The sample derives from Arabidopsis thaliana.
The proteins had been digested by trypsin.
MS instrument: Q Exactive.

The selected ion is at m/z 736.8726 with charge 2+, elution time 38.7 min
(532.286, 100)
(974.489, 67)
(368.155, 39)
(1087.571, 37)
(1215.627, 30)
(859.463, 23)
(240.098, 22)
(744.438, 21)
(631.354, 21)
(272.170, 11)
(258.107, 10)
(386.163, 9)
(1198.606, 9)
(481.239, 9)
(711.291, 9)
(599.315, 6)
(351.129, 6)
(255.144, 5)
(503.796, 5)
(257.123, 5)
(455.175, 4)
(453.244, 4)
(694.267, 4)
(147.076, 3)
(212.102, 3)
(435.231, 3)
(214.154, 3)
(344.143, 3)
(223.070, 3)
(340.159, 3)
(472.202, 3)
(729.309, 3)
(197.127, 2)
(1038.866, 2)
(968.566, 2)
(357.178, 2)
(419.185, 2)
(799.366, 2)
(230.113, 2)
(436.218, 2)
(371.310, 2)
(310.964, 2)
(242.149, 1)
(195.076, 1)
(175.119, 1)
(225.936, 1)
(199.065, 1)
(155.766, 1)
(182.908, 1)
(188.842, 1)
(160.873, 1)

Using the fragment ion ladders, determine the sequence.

Precursor (2+) at m/z 736.8726: neutral mass 1471.731 Da.

Here is the y series, read from the C-terminus and starting from water plus a proton (19.018):
y1 175.119: +156.101 = R
y2 272.170: +97.051 = P
y3 435.231: +163.061 = Y
y4 532.286: +97.055 = P
y5 631.354: +99.068 = V
y6 744.438: +113.084 = L/I
y7 859.463: +115.025 = D
y8 974.489: +115.026 = D
y9 1087.571: +113.082 = L/I
y10 1215.627: +128.056 = Q
Delta mass, final y ion to intact peptide (MH+): 257.11 = tentatively A + W, or E + Q, order unknown

Reading from the N-terminal end, the b series starts at a proton (1.007):
b2 258.107: +257.100 = tentatively A + W, or E + Q, order unknown
b3 386.163: +128.056 = Q
b ion 729.309: +343.146 = a gap (residues unknown)

Result: <257.100>QLDDLVPYPR, incomplete where a mass is shown. Read L as L or I.

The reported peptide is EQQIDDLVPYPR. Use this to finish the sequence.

257.100 = EQ (calculated 257.101)
Total: 1471.731 Da calculated, 1471.731 Da from the precursor.

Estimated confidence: 0.99
Annotated peaks:
  175.119 y1
  197.127 int(VP)
  214.154 int(QI-CO)
  230.113 a2
  240.098 b2-H2O
  242.149 int(QI)
  255.144 y2-NH3
  257.123 int(QQ)
  258.107 b2
  272.170 y2
  344.143 int(IDD)
  368.155 b3-H2O
  386.163 b3
  435.231 y3
  472.202 int(QIDD)
  481.239 b4-H2O
  532.286 y4
  599.315 y10-H2O 2+
  631.354 y5
  711.291 b6-H2O
  729.309 b6
  744.438 y6
  859.463 y7
  974.489 y8
  1087.571 y9
  1198.606 y10-NH3
  1215.627 y10